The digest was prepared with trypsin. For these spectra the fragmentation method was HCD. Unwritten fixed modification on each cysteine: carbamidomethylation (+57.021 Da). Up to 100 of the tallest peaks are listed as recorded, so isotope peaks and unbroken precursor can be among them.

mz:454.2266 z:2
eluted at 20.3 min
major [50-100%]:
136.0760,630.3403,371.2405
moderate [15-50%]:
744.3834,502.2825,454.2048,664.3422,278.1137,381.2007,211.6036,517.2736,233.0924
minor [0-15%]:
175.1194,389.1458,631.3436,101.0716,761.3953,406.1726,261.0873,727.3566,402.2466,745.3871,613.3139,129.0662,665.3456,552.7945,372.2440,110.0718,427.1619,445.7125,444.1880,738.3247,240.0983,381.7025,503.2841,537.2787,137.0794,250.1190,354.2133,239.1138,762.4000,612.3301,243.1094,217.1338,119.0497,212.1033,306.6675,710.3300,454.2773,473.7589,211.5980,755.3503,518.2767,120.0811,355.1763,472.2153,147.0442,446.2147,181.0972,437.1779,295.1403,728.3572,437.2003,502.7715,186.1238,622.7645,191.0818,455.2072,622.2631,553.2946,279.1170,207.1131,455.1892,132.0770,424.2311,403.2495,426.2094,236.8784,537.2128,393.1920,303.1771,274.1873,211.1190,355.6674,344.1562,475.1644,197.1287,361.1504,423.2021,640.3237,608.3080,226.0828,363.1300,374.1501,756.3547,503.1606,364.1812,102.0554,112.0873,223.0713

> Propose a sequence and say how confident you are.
{"YNQMPVR": "firm, 99%"}

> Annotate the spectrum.
- 175.1194: y1
- 274.1873: y2
- 371.2405: y3
- 502.2825: y4
- 630.3403: y5
- 744.3834: y6
- 278.1137: b2
- 406.1726: b3
- 537.2128: b4
- 354.2133: y3-NH3
- 613.3139: y5-NH3
- 727.3566: y6-NH3
- 364.1812: y6-NH3(2+)
- 261.0873: b2-NH3
- 389.1458: b3-NH3
- 250.1190: a2
- 445.7125: precursor-NH3(2+)
- 197.1287: int PV
- 243.1094: int NQ
- 374.1501: int NQM
- 101.0716: Q immonium
- 112.0873: R-NH3 immonium
- 136.0760: Y immonium
- 137.0794: Y immonium iso1
- 279.1170: b2 iso1
- 372.2440: y3 iso1
- 446.2147: precursor-NH3(2+) iso1
- 503.2841: y4 iso1
- 631.3436: y5 iso1
- 728.3572: y6-NH3 iso1
- 745.3871: y6 iso1